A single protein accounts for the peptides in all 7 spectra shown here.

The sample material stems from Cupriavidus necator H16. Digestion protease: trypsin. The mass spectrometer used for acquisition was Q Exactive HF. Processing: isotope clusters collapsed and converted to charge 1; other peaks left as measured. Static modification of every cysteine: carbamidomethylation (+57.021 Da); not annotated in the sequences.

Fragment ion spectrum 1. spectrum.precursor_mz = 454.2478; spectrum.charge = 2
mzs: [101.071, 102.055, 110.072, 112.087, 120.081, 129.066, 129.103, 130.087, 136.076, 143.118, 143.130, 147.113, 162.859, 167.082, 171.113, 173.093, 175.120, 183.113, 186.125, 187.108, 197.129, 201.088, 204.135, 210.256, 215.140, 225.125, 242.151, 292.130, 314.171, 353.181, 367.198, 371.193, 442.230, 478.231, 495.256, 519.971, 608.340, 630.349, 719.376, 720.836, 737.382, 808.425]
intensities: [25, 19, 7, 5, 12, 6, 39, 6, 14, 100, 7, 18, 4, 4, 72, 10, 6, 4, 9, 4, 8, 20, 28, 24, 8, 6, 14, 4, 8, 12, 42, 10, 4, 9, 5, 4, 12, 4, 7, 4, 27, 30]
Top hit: VAELQYGK
Chance of being right: 99%
Identified fragments:
143.118,a2
171.113,b2
367.198,y3
129.103,y1-H2O
808.425,y7
204.135,y2
737.382,y6
101.071,immonium Q
201.088,int(AE)
102.055,immonium E
147.113,y1
242.151,int(LQ)
136.076,immonium Y
353.181,int(ELQ-H2O)
608.340,y5
173.093,int(AE-CO)
371.193,int(ELQ)
478.231,y4-NH3
186.125,y2-H2O
314.171,int(AEL)
719.376,y6-H2O
130.087,y1-NH3
495.256,y4
292.130,int(QY)
442.230,int(AELQ)
187.108,y2-NH3

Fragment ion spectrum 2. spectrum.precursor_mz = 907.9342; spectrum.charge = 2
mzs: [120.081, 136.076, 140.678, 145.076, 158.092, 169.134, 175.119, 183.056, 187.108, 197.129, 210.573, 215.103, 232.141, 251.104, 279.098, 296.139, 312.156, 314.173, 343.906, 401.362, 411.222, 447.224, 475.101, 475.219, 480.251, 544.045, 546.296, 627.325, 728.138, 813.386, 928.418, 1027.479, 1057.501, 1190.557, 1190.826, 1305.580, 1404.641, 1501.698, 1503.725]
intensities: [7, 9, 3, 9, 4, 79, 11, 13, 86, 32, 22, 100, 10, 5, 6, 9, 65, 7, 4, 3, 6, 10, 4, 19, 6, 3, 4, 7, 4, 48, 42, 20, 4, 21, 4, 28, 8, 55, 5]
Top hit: DVVPVDYVDGEFTFGR
Chance of being right: 99%
Identified fragments:
215.103,b2
187.108,a2
169.134,int(VP-CO)
312.156,int(PVD)
1501.698,y13
813.386,y7
928.418,y8
197.129,int(VP)
1305.580,y11
1190.557,y10
1027.479,y9
475.219,int(PVDY)
175.119,y1
232.141,y2
136.076,immonium Y
1404.641,y12
120.081,immonium F
314.173,b3
627.325,y5
279.098,int(DY)
411.222,b4
480.251,y4
251.104,int(DY-CO)
158.092,y1-NH3

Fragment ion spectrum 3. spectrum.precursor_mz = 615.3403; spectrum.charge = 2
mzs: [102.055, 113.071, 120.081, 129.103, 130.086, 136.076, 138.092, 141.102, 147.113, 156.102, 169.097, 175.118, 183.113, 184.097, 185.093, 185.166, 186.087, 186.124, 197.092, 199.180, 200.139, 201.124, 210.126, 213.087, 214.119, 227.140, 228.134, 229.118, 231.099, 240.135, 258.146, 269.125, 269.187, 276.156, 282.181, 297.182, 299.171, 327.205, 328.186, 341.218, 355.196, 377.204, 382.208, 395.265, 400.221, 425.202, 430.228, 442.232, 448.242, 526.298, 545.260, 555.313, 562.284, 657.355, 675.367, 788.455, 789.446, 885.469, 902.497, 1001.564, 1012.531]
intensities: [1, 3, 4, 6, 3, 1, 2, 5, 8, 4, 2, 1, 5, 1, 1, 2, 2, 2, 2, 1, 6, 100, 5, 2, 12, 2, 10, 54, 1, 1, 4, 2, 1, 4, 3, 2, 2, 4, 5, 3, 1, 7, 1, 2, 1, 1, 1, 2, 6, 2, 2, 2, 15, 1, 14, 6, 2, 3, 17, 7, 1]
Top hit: DLVNLLNATEK
Chance of being right: 99%
Identified fragments:
201.124,a2
229.118,b2
902.497,y8
562.284,y5
675.367,y6
214.119,int(VN)
228.134,int(NL)
147.113,y1
377.204,y3
1001.564,y9
788.455,y7
200.139,int(NL-CO)
448.242,y4
129.103,y1-H2O
328.186,b3
276.156,y2
327.205,int(LVN)
258.146,y2-H2O
130.086,y1-NH3
885.469,y8-NH3
341.218,int(NLL)
545.260,y5-NH3
186.124,int(VN-CO)
442.232,b4
299.171,int(LNA)
186.087,int(NA)
555.313,b5
213.087,int(TE-H2O)
430.228,y4-H2O
102.055,immonium E
425.202,b4-NH3
231.099,int(TE)
400.221,int(LNAT)
657.355,y6-H2O

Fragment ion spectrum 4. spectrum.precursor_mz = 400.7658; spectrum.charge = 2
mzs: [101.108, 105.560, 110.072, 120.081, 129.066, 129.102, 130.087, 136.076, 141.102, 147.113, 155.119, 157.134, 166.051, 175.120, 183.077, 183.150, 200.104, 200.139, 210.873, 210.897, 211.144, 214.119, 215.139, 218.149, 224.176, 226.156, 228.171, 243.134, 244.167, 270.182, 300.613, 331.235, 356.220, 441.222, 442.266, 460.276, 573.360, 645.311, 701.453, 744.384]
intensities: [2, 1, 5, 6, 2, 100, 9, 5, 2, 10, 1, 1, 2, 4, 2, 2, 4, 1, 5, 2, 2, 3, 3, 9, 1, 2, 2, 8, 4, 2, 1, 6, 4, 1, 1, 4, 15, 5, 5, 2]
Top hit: VKLEIAK
Chance of being right: 99%
Identified fragments:
129.102,y1-H2O
573.360,y5
147.113,y1
218.149,y2
130.087,y1-NH3
331.235,y3
701.453,y6
356.220,int(LEI)
460.276,y4
101.108,immonium K
228.171,b2
211.144,b2-NH3
442.266,y4-H2O
200.139,y2-H2O

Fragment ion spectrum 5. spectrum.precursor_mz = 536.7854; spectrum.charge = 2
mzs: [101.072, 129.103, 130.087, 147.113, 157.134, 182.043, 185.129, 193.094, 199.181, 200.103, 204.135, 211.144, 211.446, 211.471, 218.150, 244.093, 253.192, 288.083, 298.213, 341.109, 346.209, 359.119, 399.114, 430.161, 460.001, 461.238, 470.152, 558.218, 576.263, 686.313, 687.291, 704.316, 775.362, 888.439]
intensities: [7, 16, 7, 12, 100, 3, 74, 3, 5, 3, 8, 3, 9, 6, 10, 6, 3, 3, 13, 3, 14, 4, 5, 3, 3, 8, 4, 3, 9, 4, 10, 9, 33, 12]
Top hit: ALLAQDDGAAK
Chance of being right: 99%
Identified fragments:
157.134,a2
185.129,b2
775.362,y8
129.103,y1-H2O
346.209,y4
298.213,b3
888.439,y9
147.113,y1
218.150,y2
687.291,y7-NH3
704.316,y7
576.263,y6
461.238,y5
130.087,y1-NH3
101.072,immonium Q
244.093,int(QD)
359.119,int(QDD)
686.313,y7-H2O
200.103,int(AQ)
288.083,int(DDG)
430.161,int(AQDD)

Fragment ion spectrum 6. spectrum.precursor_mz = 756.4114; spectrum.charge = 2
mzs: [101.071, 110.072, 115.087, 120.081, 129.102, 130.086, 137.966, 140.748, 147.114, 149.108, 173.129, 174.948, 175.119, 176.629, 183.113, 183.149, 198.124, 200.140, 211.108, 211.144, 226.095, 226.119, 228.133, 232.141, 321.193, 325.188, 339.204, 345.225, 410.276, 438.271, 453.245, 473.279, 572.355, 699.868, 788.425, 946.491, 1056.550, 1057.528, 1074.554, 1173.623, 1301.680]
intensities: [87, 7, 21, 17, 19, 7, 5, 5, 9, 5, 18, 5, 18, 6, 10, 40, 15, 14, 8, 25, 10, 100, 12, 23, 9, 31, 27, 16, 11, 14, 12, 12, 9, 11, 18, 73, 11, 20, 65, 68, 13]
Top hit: LPQVQGTSEVQIGR
Chance of being right: 99%
Identified fragments:
226.119,int(PQ)
101.071,immonium Q
946.491,y9
1173.623,y11
1074.554,y10
183.149,a2
325.188,int(PQV)
339.204,b3
211.144,b2
232.141,y2
1057.528,y10-NH3
175.119,y1
788.425,y7
345.225,y3
198.124,int(PQ-CO)
200.140,int(QV-CO)
438.271,b4
1301.680,y12
228.133,int(QV)
473.279,y4
453.245,int(PQVQ)
1056.550,y10-H2O
699.868,y13(2+)
410.276,a4
572.355,y5
321.193,b3-H2O

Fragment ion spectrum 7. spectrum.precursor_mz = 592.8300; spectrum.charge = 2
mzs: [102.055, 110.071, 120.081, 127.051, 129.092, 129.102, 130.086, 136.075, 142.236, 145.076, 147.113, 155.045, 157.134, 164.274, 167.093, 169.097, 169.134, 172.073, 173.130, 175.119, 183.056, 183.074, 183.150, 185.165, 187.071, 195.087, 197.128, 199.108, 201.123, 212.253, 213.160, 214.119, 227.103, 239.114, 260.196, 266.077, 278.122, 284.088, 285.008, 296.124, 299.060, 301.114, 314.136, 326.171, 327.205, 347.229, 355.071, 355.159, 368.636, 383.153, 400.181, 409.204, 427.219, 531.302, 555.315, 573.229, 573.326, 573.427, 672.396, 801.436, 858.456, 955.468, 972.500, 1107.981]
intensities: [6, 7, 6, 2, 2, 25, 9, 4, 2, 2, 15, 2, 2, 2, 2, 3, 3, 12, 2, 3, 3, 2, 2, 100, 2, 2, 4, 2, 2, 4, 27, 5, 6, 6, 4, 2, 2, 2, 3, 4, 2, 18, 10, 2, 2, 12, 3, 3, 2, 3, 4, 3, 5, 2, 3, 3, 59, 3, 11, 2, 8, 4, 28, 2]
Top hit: IVNGEVPESLK
Chance of being right: 99%
Identified fragments:
185.165,a2
573.326,y5
972.500,y9
213.160,b2
129.102,y1-H2O
301.114,int(NGE)
147.113,y1
172.073,int(NG)
347.229,y3
672.396,y6
314.136,int(PES)
130.086,y1-NH3
858.456,y8
227.103,int(PE)
102.055,immonium E
427.219,int(PESL)
214.119,int(VN)
955.468,y9-NH3
296.124,int(PES-H2O)
400.181,int(VNGE)
197.128,int(VP)
260.196,y2
169.134,int(VP-CO)
555.315,y5-H2O
801.436,y7
199.108,int(PE-CO)
327.205,b3
173.130,int(SL-CO)
326.171,int(EVP)
187.071,int(GE)
201.123,int(SL)

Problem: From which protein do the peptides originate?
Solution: Chaperone protein ClpB (clpB1, Q0K9H5).

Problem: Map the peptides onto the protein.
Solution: ALLAQDDGAAK (37-47), LPQVQGTSEVQIGR (71-84), DLVNLLNATEK (85-95), IVNGEVPESLK (222-232), VKLEIAK (481-487), VAELQYGK (497-504), DVVPVDYVDGEFTFGR (844-859).

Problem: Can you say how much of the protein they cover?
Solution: Sequence coverage is 9% (78 of 862 residues).